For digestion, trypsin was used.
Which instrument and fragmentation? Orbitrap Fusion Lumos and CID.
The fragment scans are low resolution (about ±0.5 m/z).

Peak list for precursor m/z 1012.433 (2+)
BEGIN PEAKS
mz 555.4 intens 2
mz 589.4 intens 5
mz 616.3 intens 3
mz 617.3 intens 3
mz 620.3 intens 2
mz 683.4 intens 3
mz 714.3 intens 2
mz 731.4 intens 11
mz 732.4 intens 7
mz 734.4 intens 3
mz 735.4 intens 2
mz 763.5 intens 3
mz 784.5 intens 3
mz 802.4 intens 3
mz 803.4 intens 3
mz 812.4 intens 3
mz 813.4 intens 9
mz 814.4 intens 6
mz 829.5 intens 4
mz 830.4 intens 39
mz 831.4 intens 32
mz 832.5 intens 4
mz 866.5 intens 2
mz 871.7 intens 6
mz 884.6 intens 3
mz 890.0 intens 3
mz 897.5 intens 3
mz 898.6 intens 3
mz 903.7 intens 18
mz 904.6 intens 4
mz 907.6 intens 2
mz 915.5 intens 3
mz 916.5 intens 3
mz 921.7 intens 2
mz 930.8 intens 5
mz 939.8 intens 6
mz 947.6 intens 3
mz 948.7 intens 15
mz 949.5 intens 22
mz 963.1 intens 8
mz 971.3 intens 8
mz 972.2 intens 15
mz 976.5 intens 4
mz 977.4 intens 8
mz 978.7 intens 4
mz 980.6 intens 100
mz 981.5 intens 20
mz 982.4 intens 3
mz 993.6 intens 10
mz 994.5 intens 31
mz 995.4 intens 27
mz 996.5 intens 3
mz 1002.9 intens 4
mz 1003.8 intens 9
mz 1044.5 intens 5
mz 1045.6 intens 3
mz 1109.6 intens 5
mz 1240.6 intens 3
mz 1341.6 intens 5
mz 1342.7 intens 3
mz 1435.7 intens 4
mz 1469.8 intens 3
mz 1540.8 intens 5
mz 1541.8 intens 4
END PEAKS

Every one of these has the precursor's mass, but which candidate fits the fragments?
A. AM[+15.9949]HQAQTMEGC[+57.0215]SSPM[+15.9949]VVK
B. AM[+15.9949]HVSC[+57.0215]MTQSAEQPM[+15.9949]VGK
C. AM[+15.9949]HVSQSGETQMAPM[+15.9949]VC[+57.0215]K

It's A: AM[+15.9949]HQAQTMEGC[+57.0215]SSPM[+15.9949]VVK.

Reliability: 99%
Fragment ions: 589.4 (y5) | 763.5 (y7) | 980.6 (y9) | 1109.6 (y10) | 1240.6 (y11) | 1341.6 (y12) | 1469.8 (y13) | 1540.8 (y14) | 903.7 (y16^2) | 977.4 (y17^2) | 683.4 (b6) | 784.5 (b7) | 915.5 (b8) | 1044.5 (b9) | 1435.7 (b13) | 897.5 (b8-18) | 898.6 (b8-17) | 1003.8 (parent-18^2) | 981.5 (y9+i) | 1045.6 (b9+i) | 1342.7 (y12+i) | 1541.8 (y14+i)